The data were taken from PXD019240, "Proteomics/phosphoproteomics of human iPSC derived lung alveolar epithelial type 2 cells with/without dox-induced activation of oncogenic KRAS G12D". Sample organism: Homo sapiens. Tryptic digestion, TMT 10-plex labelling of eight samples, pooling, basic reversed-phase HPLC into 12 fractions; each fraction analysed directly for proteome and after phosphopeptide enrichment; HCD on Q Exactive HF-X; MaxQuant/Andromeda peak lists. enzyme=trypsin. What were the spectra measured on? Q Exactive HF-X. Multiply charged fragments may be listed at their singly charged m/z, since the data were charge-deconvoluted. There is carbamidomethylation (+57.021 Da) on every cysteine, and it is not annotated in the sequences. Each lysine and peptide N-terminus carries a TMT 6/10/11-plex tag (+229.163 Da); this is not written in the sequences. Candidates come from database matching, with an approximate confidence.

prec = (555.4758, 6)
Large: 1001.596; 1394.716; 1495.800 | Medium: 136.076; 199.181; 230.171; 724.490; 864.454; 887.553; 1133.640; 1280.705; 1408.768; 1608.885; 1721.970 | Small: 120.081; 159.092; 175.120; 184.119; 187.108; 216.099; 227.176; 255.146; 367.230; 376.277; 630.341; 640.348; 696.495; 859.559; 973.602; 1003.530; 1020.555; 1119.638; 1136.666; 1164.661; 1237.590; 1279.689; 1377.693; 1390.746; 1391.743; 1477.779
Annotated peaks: 175.120 [y1]; 630.341 [y6]; 864.454 [y8]; 1020.555 [y9]; 1133.640 [y10]; 1280.705 [y11]; 1408.768 [y12]; 1495.800 [y13]; 1608.885 [y14]; 1721.970 [y15]; 367.230 [b1]; 184.119 [b1++]; 724.490 [b2]; 887.553 [b3]; 1001.596 [b4]; 1164.661 [b5]; 1279.689 [b6]; 640.348 [b6++]; 1394.716 [b7]; 255.146 [y2-NH3]; 1003.530 [y9-NH3]; 1391.743 [y12-NH3]; 1477.779 [y13-H2O]; 1377.693 [b7-NH3]; 696.495 [a2]; 859.559 [a3]; 973.602 [a4]; 1136.666 [a5]; 199.181 [int LL-CO]; 216.099 [int SQ]; 227.176 [int LL]; 120.081 [imm(F)]; 136.076 [imm(Y)]; 230.171 [whole tag]
Peptide: HKYNYDDVLLLSQFIRPHGGMLPR (very strong)
Mods: only the fixed ones
Formula: C147[13C]8H241N39[15N]2O38S
Precursor error: -0.1 ppm
Matched intensity: 95%
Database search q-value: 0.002
Organism: Homo sapiens
Measured neutral mass: 3326.811 Da
Residues the ladder does not order: V8-L9, P17-H18, G19-P23